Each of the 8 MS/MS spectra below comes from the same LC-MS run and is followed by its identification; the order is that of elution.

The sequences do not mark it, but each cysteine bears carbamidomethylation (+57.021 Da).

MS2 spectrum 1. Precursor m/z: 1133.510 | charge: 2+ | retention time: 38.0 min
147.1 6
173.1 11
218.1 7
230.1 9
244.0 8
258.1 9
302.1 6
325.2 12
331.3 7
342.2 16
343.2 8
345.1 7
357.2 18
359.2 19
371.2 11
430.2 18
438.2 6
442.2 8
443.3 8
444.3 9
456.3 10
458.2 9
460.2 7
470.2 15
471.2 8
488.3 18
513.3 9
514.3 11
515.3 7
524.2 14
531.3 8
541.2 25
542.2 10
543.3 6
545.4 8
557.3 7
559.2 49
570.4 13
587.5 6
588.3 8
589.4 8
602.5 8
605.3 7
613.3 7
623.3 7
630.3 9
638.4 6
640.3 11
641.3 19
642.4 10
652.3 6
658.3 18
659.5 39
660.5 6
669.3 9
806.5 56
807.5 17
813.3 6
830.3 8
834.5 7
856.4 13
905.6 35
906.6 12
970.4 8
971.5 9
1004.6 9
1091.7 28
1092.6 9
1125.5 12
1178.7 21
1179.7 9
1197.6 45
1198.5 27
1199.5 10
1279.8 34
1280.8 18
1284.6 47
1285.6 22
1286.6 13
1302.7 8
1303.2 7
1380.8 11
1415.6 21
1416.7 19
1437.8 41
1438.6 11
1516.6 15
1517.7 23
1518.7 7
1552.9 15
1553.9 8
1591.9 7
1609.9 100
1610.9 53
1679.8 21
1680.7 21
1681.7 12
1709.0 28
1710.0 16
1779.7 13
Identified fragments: 147.1 (y1), 570.4 (y4), 641.3 (y5), 856.4 (y7), 971.5 (y8), 1197.6 (y10), 1284.6 (y11), 1415.6 (y12), 1516.6 (y13), 302.1 (b3), 488.3 (b5), 587.5 (b6), 258.1 (y2-H2O), 623.3 (y5-H2O), 371.2 (b4-H2O), 470.2 (b5-H2O), 834.5 (b8-NH3), 460.2 (a5), 1679.8 (y14 or b16-NH3), 642.4 (y5+i), 1198.5 (y10+i), 1285.6 (y11+i), 1416.7 (y12+i)
Possible peptides:
#1 GMISVVYTMSPEDTNAMYEK [99%]
Formula: C97H152N22O34S3 | Taxon: Nitrosopumilus maritimus

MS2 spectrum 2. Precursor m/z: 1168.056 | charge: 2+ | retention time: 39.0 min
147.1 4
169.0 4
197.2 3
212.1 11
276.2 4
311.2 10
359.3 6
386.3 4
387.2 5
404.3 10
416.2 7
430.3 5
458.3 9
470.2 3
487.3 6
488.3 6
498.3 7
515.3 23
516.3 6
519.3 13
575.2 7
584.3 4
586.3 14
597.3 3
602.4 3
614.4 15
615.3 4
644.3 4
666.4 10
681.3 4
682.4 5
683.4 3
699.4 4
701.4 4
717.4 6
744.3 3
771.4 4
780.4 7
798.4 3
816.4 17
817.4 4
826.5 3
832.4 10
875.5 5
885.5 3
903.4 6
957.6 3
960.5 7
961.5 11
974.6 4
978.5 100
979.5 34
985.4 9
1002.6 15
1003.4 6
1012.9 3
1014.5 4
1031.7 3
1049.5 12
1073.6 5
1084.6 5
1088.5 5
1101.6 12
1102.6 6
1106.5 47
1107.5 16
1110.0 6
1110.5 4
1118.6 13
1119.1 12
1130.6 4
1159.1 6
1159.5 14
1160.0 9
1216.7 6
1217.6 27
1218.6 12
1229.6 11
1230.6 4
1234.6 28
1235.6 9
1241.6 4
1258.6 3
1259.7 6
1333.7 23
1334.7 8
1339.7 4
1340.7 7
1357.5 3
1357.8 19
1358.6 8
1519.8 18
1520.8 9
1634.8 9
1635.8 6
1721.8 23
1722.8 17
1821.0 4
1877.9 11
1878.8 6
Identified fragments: 147.1 (y1), 276.2 (y2), 404.3 (y3), 519.3 (y4), 666.4 (y5), 780.4 (y6), 978.5 (y8), 1049.5 (y9), 1106.5 (y10), 1234.6 (y11), 1333.7 (y12), 1519.8 (y13), 1634.8 (y14), 1721.8 (y15), 1821.0 (y16), 1877.9 (y17), 1118.6 (y20²⁺), 197.2 (b2), 311.2 (b3), 458.3 (b4), 515.3 (b5), 614.4 (b6), 701.4 (b7), 816.4 (b8), 1002.6 (b9), 1101.6 (b10), 1229.6 (b11), 1357.8 (b13), 386.3 (y3-H2O), 387.2 (y3-NH3), 960.5 (y8-H2O), 961.5 (y8-NH3), 1088.5 (y10-H2O), 1216.7 (y11-H2O), 1217.6 (y11-NH3), 498.3 (b5-NH3), 597.3 (b6-NH3), 798.4 (b8-H2O), 985.4 (b9-NH3), 1084.6 (b10-NH3), 1339.7 (b13-H2O), 1340.7 (b13-NH3), 430.3 (a4), 487.3 (a5), 586.3 (a6), 974.6 (a9), 1073.6 (a10), 1159.1 (parent-H2O²⁺), 516.3 (b5+i), 615.3 (b6+i), 817.4 (b8+i), 979.5 (y8+i), 1003.4 (b9+i), 1102.6 (b10+i), 1107.5 (y10+i), 1218.6 (y11-NH3+i), 1230.6 (b11+i), 1235.6 (y11+i), 1334.7 (y12+i), 1358.6 (b13+i), 1520.8 (y13+i), 1635.8 (y14+i), 1722.8 (y15+i), 1878.8 (y17+i)
Possible peptides:
#1 VPNFGVSDWVQGAPTNFDQEK [99%]
Formula: C105H151N27O34 | Taxon: Nitrosopumilus maritimus

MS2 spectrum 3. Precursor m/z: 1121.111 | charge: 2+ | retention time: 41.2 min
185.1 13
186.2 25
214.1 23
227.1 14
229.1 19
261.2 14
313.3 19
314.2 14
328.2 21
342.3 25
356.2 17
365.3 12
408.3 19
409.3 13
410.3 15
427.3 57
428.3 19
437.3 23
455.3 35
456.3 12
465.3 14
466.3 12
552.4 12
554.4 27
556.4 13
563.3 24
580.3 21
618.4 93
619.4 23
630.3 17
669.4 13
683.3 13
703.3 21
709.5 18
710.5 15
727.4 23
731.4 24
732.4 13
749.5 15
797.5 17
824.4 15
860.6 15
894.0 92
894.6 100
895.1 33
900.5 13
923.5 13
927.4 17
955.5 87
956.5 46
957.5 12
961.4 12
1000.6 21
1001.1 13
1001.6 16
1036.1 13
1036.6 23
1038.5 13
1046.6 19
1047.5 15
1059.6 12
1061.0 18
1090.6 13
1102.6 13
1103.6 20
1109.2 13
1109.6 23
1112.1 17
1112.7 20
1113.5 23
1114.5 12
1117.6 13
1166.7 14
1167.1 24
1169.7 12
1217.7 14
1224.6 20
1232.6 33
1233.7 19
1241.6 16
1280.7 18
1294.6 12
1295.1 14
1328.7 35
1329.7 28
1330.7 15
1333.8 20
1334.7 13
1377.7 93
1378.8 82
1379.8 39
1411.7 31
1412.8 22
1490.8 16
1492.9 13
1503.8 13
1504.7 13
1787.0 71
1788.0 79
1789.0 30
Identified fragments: 365.3 (y3), 749.5 (y7), 961.4 (y9), 1117.6 (y10), 1787.0 (y17), 894.0 (y17²⁺), 1000.6 (y20²⁺), 1036.1 (y21²⁺), 356.2 (b5), 455.3 (b6), 552.4 (b7), 683.3 (b8), 1280.7 (b14), 1377.7 (b15), 1492.9 (b16), 731.4 (y7-H2O), 437.3 (b6-H2O), 214.1 (a3), 328.2 (a5), 427.3 (a6), 1112.1 (parent-H2O²⁺), 456.3 (b6+i), 732.4 (y7-H2O+i), 1378.8 (b15+i), 1788.0 (y17+i)
Possible peptides:
#1 GIAGGVPMGATLVRPDILASMSK [99%]
Formula: C97H169N27O29S2 | Taxon: Nitrosopumilus maritimus

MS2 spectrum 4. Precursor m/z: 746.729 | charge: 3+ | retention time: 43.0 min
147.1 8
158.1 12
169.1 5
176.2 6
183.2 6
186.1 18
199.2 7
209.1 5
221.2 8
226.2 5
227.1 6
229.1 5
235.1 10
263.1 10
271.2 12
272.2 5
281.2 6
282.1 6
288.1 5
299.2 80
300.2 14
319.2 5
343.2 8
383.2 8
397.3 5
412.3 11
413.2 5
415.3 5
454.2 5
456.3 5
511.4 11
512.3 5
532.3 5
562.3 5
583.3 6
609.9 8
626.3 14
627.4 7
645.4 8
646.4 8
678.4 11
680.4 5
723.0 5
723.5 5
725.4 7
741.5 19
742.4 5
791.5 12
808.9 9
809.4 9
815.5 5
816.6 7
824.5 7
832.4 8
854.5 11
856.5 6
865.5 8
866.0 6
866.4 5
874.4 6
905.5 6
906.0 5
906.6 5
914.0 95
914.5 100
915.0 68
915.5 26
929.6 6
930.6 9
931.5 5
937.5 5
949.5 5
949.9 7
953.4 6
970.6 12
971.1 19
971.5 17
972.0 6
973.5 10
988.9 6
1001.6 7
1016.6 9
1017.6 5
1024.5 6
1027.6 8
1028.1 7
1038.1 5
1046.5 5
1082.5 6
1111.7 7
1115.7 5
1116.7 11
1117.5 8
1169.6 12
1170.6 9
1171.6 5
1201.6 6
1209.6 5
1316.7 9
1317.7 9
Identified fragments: 147.1 (y1), 397.3 (y3), 454.2 (y4), 263.1 (y5²⁺), 626.3 (y6), 854.5 (y8), 953.4 (y9), 1082.5 (y10), 1169.6 (y11), 1316.7 (y12), 723.0 (y13²⁺), 808.9 (y15²⁺), 865.5 (y16²⁺), 914.0 (y17²⁺), 970.6 (y18²⁺), 186.1 (b2), 299.2 (b3), 412.3 (b4), 169.1 (b2-NH3), 281.2 (b3-H2O), 282.1 (b3-NH3), 158.1 (a2), 271.2 (a3), 627.4 (y6+i), 1170.6 (y11+i)
Possible peptides:
#1 NALIPIGDKFSEVIDTAGSYK [99%]
Formula: C101H160N24O33 | Taxon: Nitrosopumilus maritimus

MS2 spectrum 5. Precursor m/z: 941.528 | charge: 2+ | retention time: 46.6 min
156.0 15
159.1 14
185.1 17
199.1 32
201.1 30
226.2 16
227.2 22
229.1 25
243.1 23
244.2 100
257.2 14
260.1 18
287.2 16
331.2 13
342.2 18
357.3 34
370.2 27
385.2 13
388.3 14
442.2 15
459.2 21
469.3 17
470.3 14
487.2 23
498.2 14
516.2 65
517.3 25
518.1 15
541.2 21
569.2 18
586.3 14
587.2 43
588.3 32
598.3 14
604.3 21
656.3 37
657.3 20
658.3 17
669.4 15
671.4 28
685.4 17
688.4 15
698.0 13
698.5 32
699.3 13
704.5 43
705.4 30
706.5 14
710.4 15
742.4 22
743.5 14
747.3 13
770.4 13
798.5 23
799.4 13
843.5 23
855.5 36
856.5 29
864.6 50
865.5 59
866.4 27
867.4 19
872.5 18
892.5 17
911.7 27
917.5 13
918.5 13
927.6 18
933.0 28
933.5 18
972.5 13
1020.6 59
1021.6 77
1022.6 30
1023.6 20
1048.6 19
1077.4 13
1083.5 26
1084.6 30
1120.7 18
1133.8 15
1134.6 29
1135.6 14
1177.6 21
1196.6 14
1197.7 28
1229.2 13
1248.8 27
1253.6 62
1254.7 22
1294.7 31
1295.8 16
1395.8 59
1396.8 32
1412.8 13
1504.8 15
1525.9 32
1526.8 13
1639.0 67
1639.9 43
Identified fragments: 244.2 (y2), 357.3 (y3), 685.4 (y6), 798.5 (y7), 911.7 (y8), 1048.6 (y9), 1177.6 (y10), 1248.8 (y11), 1395.8 (y12), 698.5 (y12²⁺), 159.1 (b2), 287.2 (b3), 388.3 (b4), 487.2 (b5), 705.4 (b7), 1084.6 (b10), 1197.7 (b11), 1412.8 (b13), 1525.9 (b14), 1639.0 (b15), 226.2 (y2-H2O), 227.2 (y2-NH3), 370.2 (b4-H2O), 469.3 (b5-H2O), 688.4 (b7-NH3), 459.2 (a5), 706.5 (b7+i), 799.4 (y7+i), 1396.8 (y12+i), 1526.8 (b14+i), 1639.9 (b15+i)
Possible peptides:
#1 TGQTVFAEHLLTNILPK [99%]
Formula: C86H140N22O25 | Taxon: Nitrosopumilus maritimus

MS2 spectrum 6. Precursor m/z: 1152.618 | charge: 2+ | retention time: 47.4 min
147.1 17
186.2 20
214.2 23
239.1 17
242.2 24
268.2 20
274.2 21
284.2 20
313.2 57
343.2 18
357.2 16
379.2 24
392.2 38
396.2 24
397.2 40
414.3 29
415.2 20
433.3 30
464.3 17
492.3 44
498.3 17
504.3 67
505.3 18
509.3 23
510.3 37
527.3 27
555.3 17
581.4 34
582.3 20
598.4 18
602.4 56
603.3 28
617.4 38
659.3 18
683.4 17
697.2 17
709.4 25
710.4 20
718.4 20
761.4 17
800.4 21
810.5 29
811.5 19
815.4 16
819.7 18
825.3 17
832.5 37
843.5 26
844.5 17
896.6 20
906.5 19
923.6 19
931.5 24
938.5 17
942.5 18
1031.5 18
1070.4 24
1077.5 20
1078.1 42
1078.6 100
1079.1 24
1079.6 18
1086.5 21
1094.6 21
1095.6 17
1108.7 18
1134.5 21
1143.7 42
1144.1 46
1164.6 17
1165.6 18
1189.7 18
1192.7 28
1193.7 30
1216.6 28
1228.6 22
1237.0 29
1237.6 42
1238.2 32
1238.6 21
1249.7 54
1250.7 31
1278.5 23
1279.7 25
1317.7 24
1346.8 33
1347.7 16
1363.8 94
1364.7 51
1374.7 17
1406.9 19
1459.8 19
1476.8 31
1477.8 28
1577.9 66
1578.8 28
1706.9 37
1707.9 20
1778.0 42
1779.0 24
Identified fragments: 147.1 (y1), 433.3 (y4), 504.3 (y5), 617.4 (y6), 718.4 (y7), 832.5 (y8), 931.5 (y9), 1078.6 (y10), 1192.7 (y11), 1249.7 (y12), 1363.8 (y13), 1476.8 (y14), 1577.9 (y15), 1706.9 (y16), 1778.0 (y17), 242.2 (b2), 313.2 (b3), 414.3 (b4), 527.3 (b5), 598.4 (b6), 815.4 (y8-NH3), 1459.8 (y14-NH3), 396.2 (b4-H2O), 397.2 (b4-NH3), 509.3 (b5-H2O), 510.3 (b5-NH3), 581.4 (b6-NH3), 709.4 (b7-H2O), 810.5 (b8-H2O), 923.6 (b9-H2O), 1094.6 (b11-H2O), 214.2 (a2), 800.4 (a8), 1143.7 (parent-H2O²⁺), 505.3 (y5+i), 1250.7 (y12+i), 1364.7 (y13+i), 1477.8 (y14+i), 1578.8 (y15+i), 1707.9 (y16+i), 1779.0 (y17+i)
Possible peptides:
#1 QLATLAETINGNFVNTIANTAK [99%]
Formula: C100H166N28O34 | Taxon: Nitrosopumilus maritimus

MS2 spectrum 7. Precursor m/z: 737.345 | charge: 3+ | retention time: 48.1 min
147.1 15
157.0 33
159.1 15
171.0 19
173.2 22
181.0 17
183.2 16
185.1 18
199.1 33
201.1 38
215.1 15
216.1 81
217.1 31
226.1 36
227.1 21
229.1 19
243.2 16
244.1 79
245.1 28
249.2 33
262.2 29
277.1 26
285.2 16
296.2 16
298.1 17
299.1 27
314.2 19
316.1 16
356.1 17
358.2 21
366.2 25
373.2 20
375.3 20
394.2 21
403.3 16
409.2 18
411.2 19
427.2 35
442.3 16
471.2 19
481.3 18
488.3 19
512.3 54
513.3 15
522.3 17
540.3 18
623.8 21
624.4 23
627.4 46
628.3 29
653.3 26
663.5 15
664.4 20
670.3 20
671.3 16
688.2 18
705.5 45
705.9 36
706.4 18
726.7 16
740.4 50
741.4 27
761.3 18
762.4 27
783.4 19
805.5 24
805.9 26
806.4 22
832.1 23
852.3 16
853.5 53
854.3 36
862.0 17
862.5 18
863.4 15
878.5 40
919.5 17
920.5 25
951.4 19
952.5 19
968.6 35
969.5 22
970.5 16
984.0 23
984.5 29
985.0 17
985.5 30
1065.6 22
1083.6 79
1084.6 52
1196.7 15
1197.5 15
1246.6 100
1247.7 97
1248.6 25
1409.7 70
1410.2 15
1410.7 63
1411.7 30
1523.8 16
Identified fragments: 147.1 (y1), 262.2 (y2), 375.3 (y3), 512.3 (y4), 627.4 (y5), 314.2 (y5²⁺), 740.4 (y6), 853.5 (y7), 427.2 (y7²⁺), 968.6 (y8), 1083.6 (y9), 1246.6 (y10), 623.8 (y10²⁺), 1409.7 (y11), 705.5 (y11²⁺), 805.5 (y13²⁺), 862.0 (y14²⁺), 919.5 (y15²⁺), 984.5 (y16²⁺), 244.1 (b2), 373.2 (b3), 488.3 (b4), 358.2 (y3-NH3), 471.2 (b4-NH3), 216.1 (a2), 670.3 (b6-H2O or b11-H2O²⁺), 783.4 (b7-H2O or b13-H2O²⁺), 513.3 (y4+i), 741.4 (y6+i), 854.3 (y7+i), 969.5 (y8+i), 1084.6 (y9+i), 1247.7 (y10+i)
Possible peptides:
#1 NEEDLSLYYDDIIDHIDK [99%]
Formula: C97H144N22O37 | Taxon: Nitrosopumilus maritimus

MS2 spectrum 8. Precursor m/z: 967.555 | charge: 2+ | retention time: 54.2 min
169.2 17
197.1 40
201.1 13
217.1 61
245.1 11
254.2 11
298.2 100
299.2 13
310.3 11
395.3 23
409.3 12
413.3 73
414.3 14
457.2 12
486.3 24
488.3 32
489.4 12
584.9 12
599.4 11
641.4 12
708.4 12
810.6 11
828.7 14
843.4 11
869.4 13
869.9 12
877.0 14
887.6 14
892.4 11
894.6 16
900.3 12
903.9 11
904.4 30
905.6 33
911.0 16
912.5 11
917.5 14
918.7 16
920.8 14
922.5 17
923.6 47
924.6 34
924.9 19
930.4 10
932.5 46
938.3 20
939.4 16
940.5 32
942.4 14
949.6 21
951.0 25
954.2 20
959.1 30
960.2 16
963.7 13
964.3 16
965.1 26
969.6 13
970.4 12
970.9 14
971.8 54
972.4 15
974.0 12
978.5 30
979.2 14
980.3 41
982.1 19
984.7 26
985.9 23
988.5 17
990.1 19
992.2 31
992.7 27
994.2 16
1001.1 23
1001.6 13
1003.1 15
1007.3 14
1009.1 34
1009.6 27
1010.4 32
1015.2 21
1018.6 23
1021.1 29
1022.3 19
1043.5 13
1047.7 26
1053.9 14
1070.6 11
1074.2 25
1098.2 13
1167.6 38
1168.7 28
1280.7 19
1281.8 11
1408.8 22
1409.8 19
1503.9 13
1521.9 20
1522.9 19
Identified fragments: 217.1 (y2), 413.3 (y4), 708.4 (b7), 923.6 (b10), 1167.6 (b12), 1280.7 (b13), 1408.8 (b14), 1521.9 (b15), 905.6 (b10-H2O), 1503.9 (b15-H2O), 395.3 (a4 or y4-H2O), 414.3 (y4+i), 924.6 (b10+i), 1168.7 (b12+i), 1281.8 (b13+i), 1409.8 (b14+i), 1522.9 (b15+i)
Possible peptides:
#1 LPLVVGEGGTPFIQIPVTP [90%]
Formula: C92H148N20O25 | Taxon: Nitrosopumilus maritimus

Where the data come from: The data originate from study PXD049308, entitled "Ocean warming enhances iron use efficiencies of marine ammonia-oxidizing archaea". Sample from Nitrosopumilus maritimus SCM1. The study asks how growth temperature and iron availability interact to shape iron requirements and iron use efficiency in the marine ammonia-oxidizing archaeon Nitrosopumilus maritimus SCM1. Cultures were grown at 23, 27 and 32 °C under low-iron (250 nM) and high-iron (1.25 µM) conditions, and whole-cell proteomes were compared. Mid-exponential cells; proteins extracted by modified bead-beating method, trypsin digested; LC-MS/MS on Dionex nanoLC coupled to Thermo Orbitrap Fusion. The sample: strain: SCM1; material: whole cells; medium: trace metal clean medium with 1 mM ammonia. Protease used: trypsin. What were the spectra measured on? Orbitrap Fusion. The fragment scans are low resolution (about ±0.5 m/z).